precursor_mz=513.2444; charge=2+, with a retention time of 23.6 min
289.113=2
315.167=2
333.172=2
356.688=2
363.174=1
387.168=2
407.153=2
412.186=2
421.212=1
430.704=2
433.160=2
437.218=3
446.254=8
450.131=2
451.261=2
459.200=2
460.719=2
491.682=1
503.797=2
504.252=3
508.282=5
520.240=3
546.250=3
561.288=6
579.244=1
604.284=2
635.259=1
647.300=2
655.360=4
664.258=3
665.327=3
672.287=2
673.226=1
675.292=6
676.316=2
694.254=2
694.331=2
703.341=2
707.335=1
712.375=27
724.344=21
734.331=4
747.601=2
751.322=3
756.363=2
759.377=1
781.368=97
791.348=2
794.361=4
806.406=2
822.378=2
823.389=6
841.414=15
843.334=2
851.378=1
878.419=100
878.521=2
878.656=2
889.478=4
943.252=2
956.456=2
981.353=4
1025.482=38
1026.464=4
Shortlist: {"FPGYDIEGK": "almost certain, 99%"}
Modifications: none | Molecular formula: C48H68N10O15 | Share of listed intensity explained: 67% | Cleavages seen: 7 of 8 | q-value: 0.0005 | From protein: Large ribosomal subunit protein uL18 C-terminal eukaryotes domain-containing protein (PDIGIT_LOCUS5438, A0A9W4UAL3) | Observed mass: 1024.474 Da | Stretches of unproven order: G8-K9
Fragment annotation:
878.419  y8
781.368  y7
1025.482  parent
724.344  y6
446.254  y4
561.288  y5
675.292  internal-PGYDIE
794.361  a7
546.250  internal-PGYDI
504.252  parent-H2O++
430.704  y8-H2O++
333.172  y3
822.378  b7
315.167  y3-H2O
707.335  y6-NH3

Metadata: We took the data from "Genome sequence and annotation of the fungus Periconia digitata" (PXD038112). Organism(s): Periconia digitata. Experimental condition: strain: Y3 (CNCM I-4278); material: mycelium. Digest: trypsin. Instrument | timsTOF Pro.